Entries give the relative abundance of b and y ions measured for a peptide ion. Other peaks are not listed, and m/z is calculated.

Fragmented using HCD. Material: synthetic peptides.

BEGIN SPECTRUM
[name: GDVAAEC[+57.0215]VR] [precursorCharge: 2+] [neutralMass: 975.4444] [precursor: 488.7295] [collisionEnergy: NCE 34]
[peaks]
173.056(8%) "b2" | 175.119(13%) "y1" | 272.124(29%) "b3"
274.187(4%) "y2" | 317.652(1%) "y5²⁺" | 343.161(5%) "b4"
434.218(16%) "y3" | 563.261(32%) "y4" | 634.298(86%) "y5"
705.335(100%) "y6" | 804.403(8%) "y7"
END SPECTRUM

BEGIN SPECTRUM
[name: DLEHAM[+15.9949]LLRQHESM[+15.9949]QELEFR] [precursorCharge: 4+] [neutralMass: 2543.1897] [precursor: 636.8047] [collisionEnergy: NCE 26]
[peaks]
229.118(20%) "b2" | 322.187(80%) "y2" | 451.230(40%) "y3"
526.256(40%) "b13³⁺" | 564.314(80%) "y4" | 575.268(60%) "b14³⁺"
617.954(60%) "b15³⁺" | 660.968(80%) "b16³⁺" | 661.296(100%) "y10²⁺"
684.000(20%) "y16³⁺" | 693.357(60%) "y5" | 729.686(60%) "y17³⁺"
745.364(40%) "b12²⁺" | 772.700(40%) "y18³⁺" | 821.415(60%) "y6"
862.398(20%) "b14²⁺"
END SPECTRUM

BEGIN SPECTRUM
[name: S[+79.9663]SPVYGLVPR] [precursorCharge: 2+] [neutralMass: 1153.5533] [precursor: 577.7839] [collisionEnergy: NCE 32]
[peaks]
175.119(5%) "y1" | 272.172(22%) "y2" | 371.240(11%) "y3"
450.769(38%) "y8²⁺" | 451.159(1%) "b4" | 484.324(7%) "y4"
494.285(2%) "y9²⁺" | 541.346(56%) "y5" | 704.409(100%) "y6"
803.477(83%) "y7" | 900.530(19%) "y8" | 987.562(1%) "y9"
END SPECTRUM

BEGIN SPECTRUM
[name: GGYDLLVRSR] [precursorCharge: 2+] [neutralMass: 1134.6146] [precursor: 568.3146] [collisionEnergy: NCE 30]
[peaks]
175.119(11%) "y1" | 262.151(7%) "y2" | 278.114(4%) "b3"
315.706(3%) "y5²⁺" | 372.248(100%) "y6²⁺" | 393.140(16%) "b4"
418.252(3%) "y3" | 429.761(8%) "y7²⁺" | 506.225(10%) "b5"
511.293(6%) "y8²⁺" | 517.320(7%) "y4" | 539.804(1%) "y9²⁺"
619.309(5%) "b6" | 630.405(7%) "y5" | 743.489(4%) "y6"
858.516(3%) "y7" | 874.478(6%) "b8" | 961.510(7%) "b9"
END SPECTRUM

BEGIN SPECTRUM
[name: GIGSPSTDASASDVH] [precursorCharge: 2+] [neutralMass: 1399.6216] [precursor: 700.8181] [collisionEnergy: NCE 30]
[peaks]
156.077(31%) "y1" | 171.113(35%) "b2" | 228.134(24%) "b3"
255.145(27%) "y2" | 315.166(25%) "b4" | 401.172(8%) "y8²⁺"
457.204(13%) "y4" | 528.241(11%) "y5" | 543.739(100%) "y11²⁺"
587.255(11%) "y12²⁺" | 615.273(19%) "y6" | 615.765(5%) "y13²⁺"
686.310(19%) "y7" | 801.337(22%) "y8" | 902.385(24%) "y9"
989.417(21%) "y10" | 1086.470(96%) "y11" | 1230.523(21%) "y13"
END SPECTRUM

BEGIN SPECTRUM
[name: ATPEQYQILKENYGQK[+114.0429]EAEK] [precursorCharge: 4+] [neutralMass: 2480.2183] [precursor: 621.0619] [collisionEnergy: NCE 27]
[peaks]
147.113(4%) "y1" | 173.092(19%) "b2" | 276.155(2%) "y2"
347.193(3%) "y3" | 359.690(1%) "y5²⁺" | 423.719(6%) "y6²⁺"
452.230(2%) "y7²⁺" | 476.235(5%) "y4" | 533.762(1%) "y8²⁺"
695.020(2%) "y16³⁺" | 718.373(7%) "y5" | 719.352(8%) "y11²⁺"
738.034(3%) "y17³⁺" | 770.385(100%) "y18³⁺" | 775.894(9%) "y12²⁺"
818.368(3%) "b7" | 832.436(6%) "y13²⁺" | 846.432(8%) "y6"
896.465(3%) "y14²⁺" | 903.453(7%) "y7" | 977.997(7%) "y15²⁺"
1042.026(6%) "y16²⁺" | 1106.548(5%) "y17²⁺"
END SPECTRUM

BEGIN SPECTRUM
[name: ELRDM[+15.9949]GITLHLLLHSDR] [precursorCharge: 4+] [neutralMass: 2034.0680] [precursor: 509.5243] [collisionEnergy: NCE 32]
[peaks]
175.119(25%) "y1" | 243.134(1%) "b2" | 257.622(22%) "y4²⁺"
290.146(7%) "y2" | 314.164(7%) "y5²⁺" | 330.854(25%) "y8³⁺"
359.663(2%) "b6²⁺" | 368.549(8%) "y9³⁺" | 370.706(11%) "y6²⁺"
377.178(47%) "y3" | 399.235(1%) "b3" | 402.231(19%) "y10³⁺"
427.248(17%) "y7²⁺" | 466.729(4%) "b8²⁺" | 495.778(100%) "y8²⁺"
514.237(43%) "y4" | 552.320(25%) "y9²⁺" | 591.800(11%) "b10²⁺"
598.321(6%) "y15³⁺" | 602.844(68%) "y10²⁺" | 627.321(40%) "y5"
636.016(10%) "y16³⁺" | 648.342(11%) "b11²⁺" | 659.385(6%) "y11²⁺"
661.297(2%) "b5" | 687.896(4%) "y12²⁺" | 704.884(7%) "b12²⁺"
718.319(34%) "b6" | 740.405(56%) "y6" | 831.403(8%) "b7"
853.489(39%) "y7" | 932.451(5%) "b8" | 990.548(9%) "y8"
1045.535(4%) "b9"
END SPECTRUM

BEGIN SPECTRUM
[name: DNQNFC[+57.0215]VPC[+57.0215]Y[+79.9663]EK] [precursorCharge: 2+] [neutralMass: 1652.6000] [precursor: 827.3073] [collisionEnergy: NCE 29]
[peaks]
147.113(1%) "y1" | 230.077(4%) "b2" | 276.155(1%) "y2"
358.136(6%) "b3" | 472.179(5%) "b4" | 519.185(6%) "y3"
619.247(10%) "b5" | 679.216(4%) "y4" | 776.268(100%) "y5"
779.278(1%) "b6" | 875.337(15%) "y6" | 878.346(1%) "b7"
1035.368(13%) "y7" | 1182.436(13%) "y8" | 1296.479(10%) "y9"
END SPECTRUM